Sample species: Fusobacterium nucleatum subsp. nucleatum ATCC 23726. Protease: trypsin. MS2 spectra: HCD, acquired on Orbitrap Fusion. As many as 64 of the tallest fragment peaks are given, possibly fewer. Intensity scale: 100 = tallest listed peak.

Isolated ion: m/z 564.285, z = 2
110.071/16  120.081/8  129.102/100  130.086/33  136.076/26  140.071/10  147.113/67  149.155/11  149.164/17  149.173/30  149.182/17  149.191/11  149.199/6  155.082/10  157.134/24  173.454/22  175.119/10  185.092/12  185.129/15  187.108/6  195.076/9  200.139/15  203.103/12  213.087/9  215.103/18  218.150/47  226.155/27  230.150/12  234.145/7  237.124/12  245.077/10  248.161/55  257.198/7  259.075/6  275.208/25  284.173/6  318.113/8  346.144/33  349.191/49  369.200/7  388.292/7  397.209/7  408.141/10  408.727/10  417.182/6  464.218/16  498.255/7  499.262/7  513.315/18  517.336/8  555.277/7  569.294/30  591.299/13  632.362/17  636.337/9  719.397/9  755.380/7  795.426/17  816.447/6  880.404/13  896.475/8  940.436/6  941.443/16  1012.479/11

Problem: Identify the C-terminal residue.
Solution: Lysine, K.

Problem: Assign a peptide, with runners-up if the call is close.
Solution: (-17.03)-QEAPKVEDTK, almost certain

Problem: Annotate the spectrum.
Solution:
147.113,y1
248.161,y2
591.299,y5
719.397,y6
816.447,y7
408.727,y7^2
636.337,b6
880.404,b8
129.102,y1-18
130.086,y1-17
230.150,y2-18
213.087,a2
555.277,prec-18^2
Another precursor seems to contribute: IAGENAATYSK, charge 2, m/z 562.78; its peaks: b2 185.129, y2 234.145, y3 397.209, y4 498.255, y5 569.294, y9 940.436